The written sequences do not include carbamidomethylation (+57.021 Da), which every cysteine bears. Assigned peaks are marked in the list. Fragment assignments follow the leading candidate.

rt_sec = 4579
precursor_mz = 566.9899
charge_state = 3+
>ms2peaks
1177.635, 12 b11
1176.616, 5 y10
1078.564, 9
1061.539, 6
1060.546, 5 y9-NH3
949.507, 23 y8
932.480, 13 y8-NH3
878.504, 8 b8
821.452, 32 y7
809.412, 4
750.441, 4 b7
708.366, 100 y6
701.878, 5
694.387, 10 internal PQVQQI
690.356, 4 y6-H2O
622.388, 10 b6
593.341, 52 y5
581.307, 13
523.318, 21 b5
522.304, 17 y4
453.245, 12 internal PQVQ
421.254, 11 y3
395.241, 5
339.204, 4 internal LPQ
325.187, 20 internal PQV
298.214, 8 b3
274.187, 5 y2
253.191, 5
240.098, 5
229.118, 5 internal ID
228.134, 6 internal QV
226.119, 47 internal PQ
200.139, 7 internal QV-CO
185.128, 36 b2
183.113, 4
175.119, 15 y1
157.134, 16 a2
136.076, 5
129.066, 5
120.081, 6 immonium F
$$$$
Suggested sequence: LALPQVQQIDATFVR 0.99
Elemental formula: C77H127N21O22
Calculated monoisotopic mass: 1697.9465 Da
Mass error: +0.8 ppm
Share of listed intensity explained: 89%
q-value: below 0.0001
Source protein: Protein phosphatase 1 regulatory subunit 7 (SMACR_04650, A0A8S8ZHM9)
Protein positions: 320-334
Taxon: Sordaria macrospora
Observed mass: 1697.948 Da
Residues whose order the peaks leave open: L1-A2, P4-Q5

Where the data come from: Organism: Sordaria macrospora. The sample: strain: R19027 (wild type); genotype: wild type; genome: PRJNA391581; material: mycelium; time: 7 days; medium: BMM liquid medium; method: trypsin digestion, pH 8. Proteins were subjected to digestion with trypsin.